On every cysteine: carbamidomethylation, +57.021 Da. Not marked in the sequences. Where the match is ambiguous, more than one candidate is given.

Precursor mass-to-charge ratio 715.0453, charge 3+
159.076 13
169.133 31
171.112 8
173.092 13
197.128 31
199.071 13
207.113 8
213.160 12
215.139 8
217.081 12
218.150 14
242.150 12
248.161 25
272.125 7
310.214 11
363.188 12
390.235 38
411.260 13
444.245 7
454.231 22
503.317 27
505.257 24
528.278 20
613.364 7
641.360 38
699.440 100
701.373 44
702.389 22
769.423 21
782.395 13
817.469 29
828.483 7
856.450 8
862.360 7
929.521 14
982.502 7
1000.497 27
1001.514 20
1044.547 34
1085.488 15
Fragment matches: PV-CO internal = 169.133, TA internal = 173.092, PV internal = 197.128, DT-H2O internal = 199.071, VI internal = 213.160, IT internal = 215.139, DT internal = 217.081, y2 = 218.150, LQ internal = 242.150, GVD internal = 272.125, PVI internal = 310.214, y4 = 390.235, PVIT internal = 411.260, y5 = 503.317, b5 = 528.278, a6 = 613.364, b6 = 641.360, y7 = 699.440, b7 = 769.423, y8 = 828.483, b8 = 856.450, y9 = 929.521, b10-H2O = 982.502, b10 = 1000.497, y10 = 1044.547
Assignment: KAQEALQSSGVDTEPVITAAK (99%)
Mods: none | Chemical formula: C91H155N25O34 | Calculated mass: 2142.1168 Da | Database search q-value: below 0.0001 | Protein match: Rhodanese domain-containing protein (LOC100806845, I1K180) | Protein's organism: Glycine max | Observed mass: 2142.114 Da

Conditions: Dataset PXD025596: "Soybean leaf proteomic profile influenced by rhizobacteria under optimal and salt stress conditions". Species sampled: Glycine max. Experimental condition: material: leaf; setting: growth chamber, vermiculite; time: 28 days after planting. For digestion, trypsin was used. Acquired on Q Exactive HF.